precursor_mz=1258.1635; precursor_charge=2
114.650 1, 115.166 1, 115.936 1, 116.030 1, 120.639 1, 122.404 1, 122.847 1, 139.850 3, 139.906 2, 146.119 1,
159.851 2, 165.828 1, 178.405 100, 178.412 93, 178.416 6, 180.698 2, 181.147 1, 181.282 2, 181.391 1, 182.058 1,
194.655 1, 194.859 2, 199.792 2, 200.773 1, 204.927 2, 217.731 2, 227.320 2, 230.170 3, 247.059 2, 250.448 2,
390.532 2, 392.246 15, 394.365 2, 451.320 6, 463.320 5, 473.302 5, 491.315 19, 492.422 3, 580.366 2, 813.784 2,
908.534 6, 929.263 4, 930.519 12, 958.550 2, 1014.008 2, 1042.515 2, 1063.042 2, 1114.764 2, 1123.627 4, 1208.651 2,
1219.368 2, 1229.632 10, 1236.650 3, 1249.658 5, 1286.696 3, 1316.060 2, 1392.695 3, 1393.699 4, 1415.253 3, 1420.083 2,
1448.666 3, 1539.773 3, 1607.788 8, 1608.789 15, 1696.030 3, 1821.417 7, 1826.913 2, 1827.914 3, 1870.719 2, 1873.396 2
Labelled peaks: {"451.320": "y1", "580.366": "y2", "908.534": "y6", "1229.632": "y9", "1392.695": "y10", "1539.773": "y11", "1826.913": "y14", "392.246": "b1", "491.315": "b2", "1123.627": "b8", "1286.696": "b9", "1607.788": "b12", "473.302": "b2-H2O", "958.550": "b7-H2O", "463.320": "a2", "1249.658": "p-NH3(2+)", "1393.699": "y10 13C", "1608.789": "b12 13C", "1827.914": "y14 13C"}
Hits: {"[TMTpro]-SVPTSTVFYPSDGVATEK[TMTpro] + a sodium ion in place of a proton (+21.982 Da) (site open)": 0.90}
Taxon: Homo sapiens

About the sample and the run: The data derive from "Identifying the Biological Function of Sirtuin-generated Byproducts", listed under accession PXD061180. The sample was taken from Homo sapiens. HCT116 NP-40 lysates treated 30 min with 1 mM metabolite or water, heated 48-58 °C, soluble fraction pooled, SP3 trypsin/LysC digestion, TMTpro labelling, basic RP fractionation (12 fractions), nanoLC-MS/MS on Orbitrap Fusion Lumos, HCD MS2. Experimental condition: strain: HCT116; material: cell lysate; extract: soluble fraction after 48-58 °C heat gradient; multiplexed treatments: water control, O-acetyl-ADP-ribose, ADP-ribose, nicotinamide, NAD, AMP (1 mM each). Enzyme: trypsin. MS instrument: Orbitrap Fusion Lumos | fragmentation: HCD.